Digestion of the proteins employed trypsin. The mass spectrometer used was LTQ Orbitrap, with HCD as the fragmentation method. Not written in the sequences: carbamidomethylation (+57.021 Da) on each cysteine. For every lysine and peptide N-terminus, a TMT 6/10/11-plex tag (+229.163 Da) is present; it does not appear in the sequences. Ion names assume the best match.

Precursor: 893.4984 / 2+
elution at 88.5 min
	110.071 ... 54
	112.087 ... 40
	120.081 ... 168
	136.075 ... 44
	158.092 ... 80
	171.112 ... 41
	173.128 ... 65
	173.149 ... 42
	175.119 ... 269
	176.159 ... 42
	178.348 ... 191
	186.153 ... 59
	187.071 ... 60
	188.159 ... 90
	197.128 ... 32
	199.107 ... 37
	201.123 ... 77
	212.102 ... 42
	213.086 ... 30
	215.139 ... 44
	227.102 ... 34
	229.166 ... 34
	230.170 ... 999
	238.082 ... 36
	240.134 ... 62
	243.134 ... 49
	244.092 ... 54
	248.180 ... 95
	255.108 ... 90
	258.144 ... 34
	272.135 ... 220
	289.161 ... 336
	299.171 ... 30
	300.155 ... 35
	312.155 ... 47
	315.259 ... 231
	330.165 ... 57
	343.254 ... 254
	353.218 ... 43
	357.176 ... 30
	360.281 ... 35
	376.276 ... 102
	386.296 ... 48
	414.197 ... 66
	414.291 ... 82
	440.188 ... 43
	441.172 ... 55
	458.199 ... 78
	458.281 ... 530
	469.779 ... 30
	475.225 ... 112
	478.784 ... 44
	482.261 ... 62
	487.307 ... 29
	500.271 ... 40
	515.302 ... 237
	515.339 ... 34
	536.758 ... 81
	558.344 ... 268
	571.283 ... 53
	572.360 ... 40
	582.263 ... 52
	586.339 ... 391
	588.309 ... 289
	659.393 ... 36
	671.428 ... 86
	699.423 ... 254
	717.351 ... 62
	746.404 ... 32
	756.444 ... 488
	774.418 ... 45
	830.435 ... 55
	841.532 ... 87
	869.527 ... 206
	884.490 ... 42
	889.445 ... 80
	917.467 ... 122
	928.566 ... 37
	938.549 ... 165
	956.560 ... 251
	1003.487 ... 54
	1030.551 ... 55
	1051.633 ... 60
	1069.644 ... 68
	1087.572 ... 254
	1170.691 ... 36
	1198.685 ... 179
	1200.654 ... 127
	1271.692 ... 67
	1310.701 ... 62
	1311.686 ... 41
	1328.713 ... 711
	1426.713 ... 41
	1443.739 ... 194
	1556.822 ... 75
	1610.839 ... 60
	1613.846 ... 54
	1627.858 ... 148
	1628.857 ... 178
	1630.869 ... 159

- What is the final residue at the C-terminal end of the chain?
  The residue is arginine (R).

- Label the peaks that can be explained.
    175.119 y1 +R
  289.161 y2 +N
  475.225 y4 +GE
  588.309 y5 +I
  717.351 y6 +E
  830.435 y7 +L
  917.467 y8 +S
  1030.551 y9 +L
  1087.572 y10 +G
  1200.654 y11 +L
  1271.692 y12 +A
  1328.713 y13 +G
  1443.739 y14 +D
  343.254 b1 +L
  458.281 b2 +D
  515.302 b3 +G
  586.339 b4 +A
  699.423 b5 +L
  756.444 b6 +G
  869.527 b7 +L
  956.560 b8 +S
  1069.644 b9 +L
  1198.685 b10 +E
  158.092 y1-NH3
  272.135 y2-NH3
  458.199 y4-NH3
  571.283 y5-NH3
  1310.701 y13-H2O
  1311.686 y13-NH3
  1426.713 y14-NH3
  938.549 b8-H2O
  1051.633 b9-H2O
  315.259 a1
  487.307 a3
  558.344 a4
  671.428 a5
  841.532 a7
  928.566 a8
  1170.691 a10
  884.490 precursor-H2O^2
  171.112 internal LG
  173.128 internal LS-CO
  187.071 internal GE
  201.123 internal LS
  215.139 internal LE-CO
  240.134 internal GLS-H2O
  243.134 internal LE
  244.092 internal EN
  258.144 internal GLS
  299.171 internal GALG
  300.155 internal EIG
  312.155 internal SLE-H2O
  330.165 internal SLE
  357.176 internal DGAL
  414.197 internal IGEN
  112.087 Imm-R-NH3
  230.170 tag ion

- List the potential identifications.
  LDGALGLSLEIGENR 99%

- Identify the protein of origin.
  PIH1 domain-containing protein 1 (PIH1D1, Q9NWS0, Homo sapiens), residues 229 to 243.

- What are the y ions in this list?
  y1, y2, y4, y5, y6, y7, y8, y9, y10, y11, y12, y13 and y14.